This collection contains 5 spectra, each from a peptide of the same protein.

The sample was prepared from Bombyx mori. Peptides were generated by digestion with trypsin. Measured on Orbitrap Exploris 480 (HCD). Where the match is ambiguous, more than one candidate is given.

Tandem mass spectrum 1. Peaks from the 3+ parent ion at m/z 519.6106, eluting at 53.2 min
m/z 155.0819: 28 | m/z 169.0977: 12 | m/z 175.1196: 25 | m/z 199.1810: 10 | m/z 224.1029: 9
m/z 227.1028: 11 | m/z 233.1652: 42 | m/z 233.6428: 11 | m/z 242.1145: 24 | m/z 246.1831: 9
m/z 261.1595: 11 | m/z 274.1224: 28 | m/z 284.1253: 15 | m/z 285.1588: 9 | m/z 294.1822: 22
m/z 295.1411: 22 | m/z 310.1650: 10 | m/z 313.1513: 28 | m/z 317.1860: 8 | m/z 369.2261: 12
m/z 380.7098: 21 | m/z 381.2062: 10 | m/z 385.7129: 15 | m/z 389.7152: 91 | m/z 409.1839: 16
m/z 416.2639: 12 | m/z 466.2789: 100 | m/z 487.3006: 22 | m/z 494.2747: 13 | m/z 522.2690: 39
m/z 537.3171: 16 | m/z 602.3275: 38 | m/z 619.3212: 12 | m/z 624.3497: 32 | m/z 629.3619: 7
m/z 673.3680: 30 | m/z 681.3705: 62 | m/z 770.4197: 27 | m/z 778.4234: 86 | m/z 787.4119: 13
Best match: AAEHLPPAPADAVAAR
Est. probability: 99%
What each peak is: y1 at 175.1196; int PAD at 284.1253; b6++ at 310.1650; y8++ at 385.7129; b4 at 409.1839; y4 at 416.2639; y5 at 487.3006; a5 at 494.2747; b5 at 522.2690; y6 at 602.3275; b6 at 619.3212; y7 at 673.3680; y8 at 770.4197; b8 at 787.4119
Likely co-fragmented peptide: LFPGSAPPPR, charge 2, m/z 519.79; its peaks: b2 at 261.1595; y3 at 369.2261; y4 at 466.2789; y5 at 537.3171; y6 at 624.3497; y7 at 681.3705; y8 at 778.4234

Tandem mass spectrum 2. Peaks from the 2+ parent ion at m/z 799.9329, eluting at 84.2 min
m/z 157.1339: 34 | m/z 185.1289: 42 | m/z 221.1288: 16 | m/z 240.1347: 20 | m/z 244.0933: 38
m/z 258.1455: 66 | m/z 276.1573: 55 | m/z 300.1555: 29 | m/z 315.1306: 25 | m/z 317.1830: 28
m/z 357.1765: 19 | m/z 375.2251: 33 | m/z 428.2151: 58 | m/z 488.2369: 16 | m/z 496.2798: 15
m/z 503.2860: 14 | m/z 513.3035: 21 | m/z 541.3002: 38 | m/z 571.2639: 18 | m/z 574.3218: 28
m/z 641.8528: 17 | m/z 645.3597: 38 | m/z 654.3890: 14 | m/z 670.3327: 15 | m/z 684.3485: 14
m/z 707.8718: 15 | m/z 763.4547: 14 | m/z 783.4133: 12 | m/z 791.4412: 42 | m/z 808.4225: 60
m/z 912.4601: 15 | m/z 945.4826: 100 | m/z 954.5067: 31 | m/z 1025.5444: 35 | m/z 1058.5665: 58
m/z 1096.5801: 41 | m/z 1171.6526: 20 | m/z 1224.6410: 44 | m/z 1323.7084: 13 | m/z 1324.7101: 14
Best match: LADQLLHYAAQVEK
Est. probability: 99%
What each peak is: a2 at 157.1339; b2 at 185.1289; int DQ at 244.0933; y2-H2O at 258.1455; y2 at 276.1573; b3 at 300.1555; int ADQ at 315.1306; int DQL at 357.1765; y3 at 375.2251; b4 at 428.2151; y4 at 503.2860; a5 at 513.3035; b5 at 541.3002; y5 at 574.3218; y6 at 645.3597; b6 at 654.3890; y12++ at 707.8718; b7 at 791.4412; y7 at 808.4225; y8 at 945.4826; b8 at 954.5067; b9 at 1025.5444; y9 at 1058.5665; b10 at 1096.5801; y10 at 1171.6526; b11 at 1224.6410; b12 at 1323.7084; b12 iso1 at 1324.7101

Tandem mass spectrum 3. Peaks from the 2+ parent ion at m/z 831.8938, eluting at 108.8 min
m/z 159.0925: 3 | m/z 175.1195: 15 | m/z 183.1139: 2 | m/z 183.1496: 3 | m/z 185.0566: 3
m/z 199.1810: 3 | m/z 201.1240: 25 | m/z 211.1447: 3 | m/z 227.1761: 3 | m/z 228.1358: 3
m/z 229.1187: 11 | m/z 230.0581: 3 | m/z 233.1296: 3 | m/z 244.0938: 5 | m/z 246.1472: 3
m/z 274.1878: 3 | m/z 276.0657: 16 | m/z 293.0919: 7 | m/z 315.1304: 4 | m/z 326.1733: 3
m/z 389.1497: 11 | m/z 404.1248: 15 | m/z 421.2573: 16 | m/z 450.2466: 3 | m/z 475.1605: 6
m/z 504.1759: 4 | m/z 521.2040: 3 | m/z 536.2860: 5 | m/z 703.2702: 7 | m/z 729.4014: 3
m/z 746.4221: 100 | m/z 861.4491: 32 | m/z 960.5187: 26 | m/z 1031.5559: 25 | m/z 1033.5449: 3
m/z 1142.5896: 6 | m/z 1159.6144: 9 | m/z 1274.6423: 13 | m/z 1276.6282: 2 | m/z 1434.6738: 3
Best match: DLC(cam)DQAVDPLDFVR
Est. probability: 99%
What each peak is: y1 at 175.1195; int PL-CO at 183.1496; a2 at 201.1240; int PL at 211.1447; b2 at 229.1187; int DQ at 244.0938; y2 at 274.1878; int C(cam)D at 276.0657; int DQA at 315.1304; int DPL at 326.1733; b3 at 389.1497; int C(cam)DQ at 404.1248; y3 at 421.2573; int C(cam)DQA at 475.1605; b4 at 504.1759; y4 at 536.2860; b6 at 703.2702; y6-NH3 at 729.4014; y6 at 746.4221; y7 at 861.4491; y8 at 960.5187; y9 at 1031.5559; y10-NH3 at 1142.5896; y10 at 1159.6144; y11 at 1274.6423; y12 at 1434.6738

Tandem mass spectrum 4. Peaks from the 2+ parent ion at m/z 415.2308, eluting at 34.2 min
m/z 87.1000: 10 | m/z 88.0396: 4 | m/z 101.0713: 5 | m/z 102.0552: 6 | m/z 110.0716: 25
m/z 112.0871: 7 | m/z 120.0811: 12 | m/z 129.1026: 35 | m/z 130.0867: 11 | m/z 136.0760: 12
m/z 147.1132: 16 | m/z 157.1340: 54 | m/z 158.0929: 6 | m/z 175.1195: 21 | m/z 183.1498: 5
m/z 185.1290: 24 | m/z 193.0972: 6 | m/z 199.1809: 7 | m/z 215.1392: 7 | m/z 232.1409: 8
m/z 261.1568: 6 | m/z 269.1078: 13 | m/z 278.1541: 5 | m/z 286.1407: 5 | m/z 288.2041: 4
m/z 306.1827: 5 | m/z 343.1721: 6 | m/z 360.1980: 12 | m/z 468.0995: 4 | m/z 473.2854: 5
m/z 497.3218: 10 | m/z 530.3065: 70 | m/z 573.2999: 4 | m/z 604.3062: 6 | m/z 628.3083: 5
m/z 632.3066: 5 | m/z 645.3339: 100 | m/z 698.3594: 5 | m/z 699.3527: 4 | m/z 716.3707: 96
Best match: IADGLQGR
Est. probability: 99%
What each peak is: imm(D) at 88.0396; imm(Q) at 101.0713; imm(R-NH3) at 112.0871; a2 at 157.1340; y1-NH3 at 158.0929; y1 at 175.1195; b2 at 185.1290; y2 at 232.1409; int DGL at 286.1407; y3-NH3 at 343.1721; y3 at 360.1980; y4 at 473.2854; y5 at 530.3065; y6-NH3 at 628.3083; y6 at 645.3339; y7-H2O at 698.3594; y7 at 716.3707

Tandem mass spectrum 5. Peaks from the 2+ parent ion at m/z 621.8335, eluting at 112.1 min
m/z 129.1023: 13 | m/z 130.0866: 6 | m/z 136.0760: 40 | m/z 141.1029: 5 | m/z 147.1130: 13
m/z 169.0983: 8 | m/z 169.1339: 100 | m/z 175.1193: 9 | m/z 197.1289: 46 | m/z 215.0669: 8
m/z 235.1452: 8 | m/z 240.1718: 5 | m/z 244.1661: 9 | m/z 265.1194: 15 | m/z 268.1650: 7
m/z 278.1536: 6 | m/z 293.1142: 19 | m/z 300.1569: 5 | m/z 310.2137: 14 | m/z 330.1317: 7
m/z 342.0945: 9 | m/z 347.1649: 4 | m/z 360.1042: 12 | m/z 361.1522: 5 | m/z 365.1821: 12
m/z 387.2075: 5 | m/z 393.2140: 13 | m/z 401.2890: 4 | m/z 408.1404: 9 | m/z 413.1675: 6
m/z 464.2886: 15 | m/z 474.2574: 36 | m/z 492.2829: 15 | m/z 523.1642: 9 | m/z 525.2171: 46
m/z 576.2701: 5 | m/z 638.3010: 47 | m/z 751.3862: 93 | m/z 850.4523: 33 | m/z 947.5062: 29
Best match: (pyro)-QLAPVLIC(cam)SMK
Est. probability: 99%
What each peak is: y1-H2O at 129.1023; y1-NH3 at 130.0866; int AP-CO at 141.1029; y1 at 147.1130; int AP at 169.0983; a2 at 197.1289; a3 at 268.1650; y2 at 278.1536; int PVL at 310.2137; int IC(cam)S at 361.1522; y3 at 365.1821; int LIC(cam) at 387.2075; b4 at 393.2140; a5 at 464.2886; y8++ at 474.2574; b5 at 492.2829; y4 at 525.2171; y5 at 638.3010; y6 at 751.3862; y7 at 850.4523; y8 at 947.5062

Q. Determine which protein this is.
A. Vinculin (A0A8R2M8N6).

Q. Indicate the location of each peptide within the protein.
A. QLAPVLICSMK (199-209), AAEHLPPAPADAVAAR (308-323), IADGLQGR (419-426), LADQLLHYAAQVEK (547-560), DLCDQAVDPLDFVR (601-614).

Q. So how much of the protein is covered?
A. They account for 63 of the protein's 965 residues (7%).